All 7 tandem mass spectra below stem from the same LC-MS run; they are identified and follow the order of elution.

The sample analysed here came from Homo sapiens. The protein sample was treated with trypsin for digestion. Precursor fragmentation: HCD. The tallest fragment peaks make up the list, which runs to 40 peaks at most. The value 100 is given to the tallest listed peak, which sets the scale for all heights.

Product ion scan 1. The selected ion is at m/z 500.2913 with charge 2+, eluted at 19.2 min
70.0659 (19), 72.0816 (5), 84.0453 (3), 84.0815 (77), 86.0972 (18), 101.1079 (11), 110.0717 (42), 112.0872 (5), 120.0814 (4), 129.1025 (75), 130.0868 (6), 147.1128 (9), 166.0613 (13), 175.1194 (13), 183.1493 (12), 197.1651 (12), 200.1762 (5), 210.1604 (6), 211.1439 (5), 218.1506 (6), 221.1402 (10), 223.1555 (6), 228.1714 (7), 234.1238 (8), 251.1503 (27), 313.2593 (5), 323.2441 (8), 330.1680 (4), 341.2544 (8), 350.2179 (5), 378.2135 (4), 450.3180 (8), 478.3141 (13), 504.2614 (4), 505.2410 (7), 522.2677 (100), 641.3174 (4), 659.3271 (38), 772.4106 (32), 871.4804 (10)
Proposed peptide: KVIHPYSR 0.99
Protein's organism: Homo sapiens | Neutral mass: 998.568 Da
Interpreted peaks: 70.0659 imm P, 72.0816 imm V, 84.0815 imm K-17, 86.0972 imm L/I, 101.1079 a1, 110.0717 imm H, 112.0872 imm R-17, 175.1194 y1, 200.1762 a2, 210.1604 b2-18, 211.1439 b2-17, 223.1555 int IH-28, 228.1714 b2, 251.1503 int IH, 313.2593 a3, 323.2441 b3-18, 330.1680 y5^2, 341.2544 b3, 350.2179 int VIH, 450.3180 a4, 478.3141 b4, 504.2614 y4-18, 505.2410 y4-17, 522.2677 y4, 641.3174 y5-18, 659.3271 y5, 772.4106 y6, 871.4804 y7

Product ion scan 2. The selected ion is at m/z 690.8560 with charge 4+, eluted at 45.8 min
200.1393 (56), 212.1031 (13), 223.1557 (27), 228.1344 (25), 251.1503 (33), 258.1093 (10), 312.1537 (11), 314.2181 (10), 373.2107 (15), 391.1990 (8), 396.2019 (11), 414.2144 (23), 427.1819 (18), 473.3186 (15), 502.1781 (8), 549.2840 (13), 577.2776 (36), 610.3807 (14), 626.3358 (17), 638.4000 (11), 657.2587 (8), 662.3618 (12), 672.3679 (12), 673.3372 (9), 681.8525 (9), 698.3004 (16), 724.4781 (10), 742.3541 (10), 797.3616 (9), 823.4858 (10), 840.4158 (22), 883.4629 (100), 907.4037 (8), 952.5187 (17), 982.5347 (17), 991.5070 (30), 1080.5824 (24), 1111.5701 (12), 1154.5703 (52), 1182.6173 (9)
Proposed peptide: KGKPNIGQEQPVDDAAEVPQREPEK as its M+1 isotope 0.90
Protein's organism: Homo sapiens | Neutral mass: 2759.395 Da (M+1 peak)
Interpreted peaks: 258.1093 int DAA, 312.1537 int PVD, 314.2181 b3, 373.2107 y3, 427.1819 int PVDD, 638.4000 b6, 742.3541 y13^2, 823.4858 b8, 840.4158 y15^2, 883.4629 y7, 952.5187 b9, 982.5347 y8, 1080.5824 b10, 1111.5701 y9, 1182.6173 y10

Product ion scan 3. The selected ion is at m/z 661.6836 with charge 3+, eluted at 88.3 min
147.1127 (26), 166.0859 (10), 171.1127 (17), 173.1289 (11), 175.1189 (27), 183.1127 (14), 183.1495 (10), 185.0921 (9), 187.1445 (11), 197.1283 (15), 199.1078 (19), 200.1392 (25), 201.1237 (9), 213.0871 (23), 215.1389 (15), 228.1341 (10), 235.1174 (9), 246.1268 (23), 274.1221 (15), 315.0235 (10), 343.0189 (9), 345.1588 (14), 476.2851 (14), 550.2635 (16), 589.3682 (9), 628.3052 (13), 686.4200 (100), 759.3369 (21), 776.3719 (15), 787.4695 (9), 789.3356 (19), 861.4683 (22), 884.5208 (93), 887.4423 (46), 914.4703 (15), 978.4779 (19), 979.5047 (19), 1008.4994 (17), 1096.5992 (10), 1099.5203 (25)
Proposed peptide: NLDREMKPDPTPLLTSR 0.99
Protein's organism: Homo sapiens | Neutral mass: 1982.029 Da
Interpreted peaks: 171.1127 int PT-28, 175.1189 y1, 185.0921 int PD-28, 187.1445 int LT-28, 197.1283 int LT-18, 199.1078 int PT, 200.1392 a2, 213.0871 int PD, 215.1389 int LT, 228.1341 b2, 476.2851 y4, 550.2635 b9^2, 589.3682 y5, 628.3052 b5, 686.4200 y6, 787.4695 y7, 884.5208 y8, 887.4423 b7, 1096.5992 y10, 1099.5203 b9

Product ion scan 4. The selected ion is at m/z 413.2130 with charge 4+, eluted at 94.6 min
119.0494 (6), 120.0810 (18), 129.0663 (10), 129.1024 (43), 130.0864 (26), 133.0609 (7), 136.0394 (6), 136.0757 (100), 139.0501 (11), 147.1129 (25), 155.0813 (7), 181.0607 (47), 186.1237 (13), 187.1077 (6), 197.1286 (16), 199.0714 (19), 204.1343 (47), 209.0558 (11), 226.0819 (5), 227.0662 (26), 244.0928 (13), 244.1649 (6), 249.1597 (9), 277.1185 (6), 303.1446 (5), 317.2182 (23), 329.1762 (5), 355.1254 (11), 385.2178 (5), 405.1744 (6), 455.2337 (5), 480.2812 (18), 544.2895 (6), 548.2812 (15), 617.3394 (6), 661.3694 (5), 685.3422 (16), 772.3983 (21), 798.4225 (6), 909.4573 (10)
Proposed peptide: EDQIYRIDHYLGK 0.90
Protein's organism: Homo sapiens | Neutral mass: 1648.823 Da
Interpreted peaks: 129.1024 y1-18, 130.0864 y1-17, 136.0757 imm Y, 147.1129 y1, 186.1237 y2-18, 187.1077 y2-17, 204.1343 y2, 227.0662 b2-18, 244.0928 int DQ, 317.2182 y3, 355.1254 b3-18, 385.2178 int RID, 480.2812 y4, 548.2812 int YRID, 617.3394 y5

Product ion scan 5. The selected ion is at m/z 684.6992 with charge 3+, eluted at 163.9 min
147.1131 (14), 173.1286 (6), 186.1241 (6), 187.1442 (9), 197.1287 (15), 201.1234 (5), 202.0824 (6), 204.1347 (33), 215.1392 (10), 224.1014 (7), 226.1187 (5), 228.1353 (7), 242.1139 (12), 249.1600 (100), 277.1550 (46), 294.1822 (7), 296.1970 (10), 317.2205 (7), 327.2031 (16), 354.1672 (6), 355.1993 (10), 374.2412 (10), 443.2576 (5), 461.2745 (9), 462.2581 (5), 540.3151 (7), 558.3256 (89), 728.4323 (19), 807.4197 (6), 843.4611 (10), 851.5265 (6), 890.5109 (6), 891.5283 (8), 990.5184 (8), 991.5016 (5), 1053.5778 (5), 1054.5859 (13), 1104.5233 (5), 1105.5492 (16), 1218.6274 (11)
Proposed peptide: LYLNSNKLDFDGLPSGIGK as its M+1 isotope 0.85
Protein's organism: Homo sapiens | Neutral mass: 2051.076 Da (M+1 peak)
Interpreted peaks: 147.1131 y1, 186.1241 y2-18, 202.0824 int NS, 204.1347 y2, 224.1014 int PSG-18, 228.1353 int LN, 242.1139 int PSG, 249.1600 a2, 277.1550 b2, 317.2205 y3, 327.2031 y7-18^2, 355.1993 int GLPS, 374.2412 y4, 443.2576 y5-18, 461.2745 y5, 540.3151 y6-18, 558.3256 y6, 728.4323 y8, 843.4611 y9, 990.5184 y10, 1105.5492 y11, 1218.6274 y12

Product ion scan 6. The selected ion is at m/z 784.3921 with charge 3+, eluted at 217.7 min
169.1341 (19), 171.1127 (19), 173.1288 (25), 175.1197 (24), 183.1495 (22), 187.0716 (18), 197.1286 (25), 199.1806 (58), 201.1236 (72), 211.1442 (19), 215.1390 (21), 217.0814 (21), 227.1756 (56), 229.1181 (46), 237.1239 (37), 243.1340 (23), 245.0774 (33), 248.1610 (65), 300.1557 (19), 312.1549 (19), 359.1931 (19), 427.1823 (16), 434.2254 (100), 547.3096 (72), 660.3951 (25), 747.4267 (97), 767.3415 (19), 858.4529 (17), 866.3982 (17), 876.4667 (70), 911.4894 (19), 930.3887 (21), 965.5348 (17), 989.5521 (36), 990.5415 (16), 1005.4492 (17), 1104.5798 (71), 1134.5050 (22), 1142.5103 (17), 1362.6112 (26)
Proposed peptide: LLASEGSTMDEIDLESILGETK 0.99
Protein's organism: Homo sapiens | Neutral mass: 2350.154 Da
Interpreted peaks: 171.1127 int LG, 173.1288 int SI-28, 187.0716 int EG, 199.1806 a2, 201.1236 int SI, 215.1390 int EI-28, 217.0814 int SE, 227.1756 b2, 229.1181 int ID, 243.1340 int EI, 245.0774 int DE, 248.1610 y2, 300.1557 int LGE, 359.1931 y3-18, 434.2254 y4, 547.3096 y5, 660.3951 y6, 747.4267 y7, 858.4529 y8-18, 876.4667 y8, 989.5521 y9, 1005.4492 b10, 1104.5798 y10, 1134.5050 b11, 1362.6112 b13

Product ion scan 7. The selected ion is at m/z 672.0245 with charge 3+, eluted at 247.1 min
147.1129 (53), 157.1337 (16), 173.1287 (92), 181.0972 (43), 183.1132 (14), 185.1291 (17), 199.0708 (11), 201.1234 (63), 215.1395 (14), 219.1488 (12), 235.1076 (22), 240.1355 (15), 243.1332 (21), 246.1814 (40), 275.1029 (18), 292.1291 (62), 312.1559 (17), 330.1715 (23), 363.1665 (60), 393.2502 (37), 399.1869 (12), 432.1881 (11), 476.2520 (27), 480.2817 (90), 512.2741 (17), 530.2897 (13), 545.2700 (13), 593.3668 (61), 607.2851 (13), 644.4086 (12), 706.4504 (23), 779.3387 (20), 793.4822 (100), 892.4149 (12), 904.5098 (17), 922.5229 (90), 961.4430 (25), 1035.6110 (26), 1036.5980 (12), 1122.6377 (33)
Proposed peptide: YQALMDGLSLESLLSFVK 0.99
Protein's organism: Homo sapiens | Neutral mass: 2013.052 Da
Interpreted peaks: 147.1129 y1, 157.1337 int AL-28, 173.1287 int LS-28, 183.1132 int LS-18, 185.1291 int AL, 201.1234 int LS, 215.1395 int LE-28, 235.1076 int SF, 243.1332 int LE, 246.1814 y2, 275.1029 b2-17, 292.1291 b2, 363.1665 b3, 393.2502 y3, 476.2520 b4, 480.2817 y4, 593.3668 y5, 607.2851 b5, 706.4504 y6, 779.3387 b7, 793.4822 y7, 904.5098 y8-18, 922.5229 y8, 961.4430 b9-18, 1035.6110 y9, 1122.6377 y10